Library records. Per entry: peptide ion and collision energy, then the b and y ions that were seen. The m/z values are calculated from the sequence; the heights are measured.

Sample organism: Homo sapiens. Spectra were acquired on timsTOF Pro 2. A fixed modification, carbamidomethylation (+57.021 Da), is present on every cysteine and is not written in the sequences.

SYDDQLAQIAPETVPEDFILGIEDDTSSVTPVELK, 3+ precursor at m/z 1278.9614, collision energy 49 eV
585.361	68	y5
609.215	55	b5
686.408	44	y6
722.299	58	b6
766.888	68	y14++
785.477	24	y7
793.336	36	b7
795.399	100	y15++
872.509	31	y8
921.395	81	b8
959.541	30	y9
1034.479	51	b9
1060.589	63	y10
1105.516	92	b10
1152.578	60	y21++
1175.615	35	y11
1252.636	49	y23++
1290.642	36	y12
1365.684	55	y25++
1419.685	39	y13
1521.774	57	y28++
1531.728	37	b14
1557.292	27	y29++
1589.791	20	y15

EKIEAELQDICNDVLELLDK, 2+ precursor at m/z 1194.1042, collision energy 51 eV
488.308	43	y4
500.271	66	b4
617.350	100	y5
700.351	51	b6
730.435	38	y6
813.435	40	b7
941.494	64	b8
944.530	41	y8
1056.521	53	b9
1218.604	9	y10

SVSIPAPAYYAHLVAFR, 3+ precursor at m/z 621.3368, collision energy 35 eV
274.140	63	b3
371.722	66	y6++
492.293	42	y4
570.303	51	y9++
605.377	66	y5
605.822	73	y10++
654.348	37	y11++
689.867	85	y12++
735.393	19	b14++
738.393	82	y13++
742.436	71	y6
794.935	86	y14++
813.473	42	y7
976.536	100	y8
1139.600	52	y9
1210.637	42	y10
1307.690	66	y11